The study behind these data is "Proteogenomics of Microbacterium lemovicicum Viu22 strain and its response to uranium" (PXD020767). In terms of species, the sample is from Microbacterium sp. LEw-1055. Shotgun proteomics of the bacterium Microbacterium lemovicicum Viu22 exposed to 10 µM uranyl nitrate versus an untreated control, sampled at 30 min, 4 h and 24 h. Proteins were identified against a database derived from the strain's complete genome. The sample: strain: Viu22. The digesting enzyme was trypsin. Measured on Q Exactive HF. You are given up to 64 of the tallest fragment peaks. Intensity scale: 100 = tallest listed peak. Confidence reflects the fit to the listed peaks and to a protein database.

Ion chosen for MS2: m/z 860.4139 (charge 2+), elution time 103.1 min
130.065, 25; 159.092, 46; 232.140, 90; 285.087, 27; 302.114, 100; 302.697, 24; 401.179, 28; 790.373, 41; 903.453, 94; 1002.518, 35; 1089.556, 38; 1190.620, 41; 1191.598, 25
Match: WDVETSVLGEVTGDGR
Estimated probability: 0.99
Theoretical neutral mass: 1718.8111 Da; Share of listed intensity explained: 84%; Cleavages seen: 8 of 15; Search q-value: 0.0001; Precursor neutral mass: 1718.813 Da; Residues whose order the peaks leave open: W1-D2, G9-D14, G15-R16
Ion assignments:
130.065, 25 "unassigned"; 159.092, 46 "imm W"; 232.140, 90 "y2"; 285.087, 27 "unassigned"; 302.114, 100 "b2"; 302.697, 24 "unassigned"; 401.179, 28 "b3"; 790.373, 41 "y8"; 903.453, 94 "y9"; 1002.518, 35 "y10"; 1089.556, 38 "y11"; 1190.620, 41 "y12"; 1191.598, 25 "unassigned"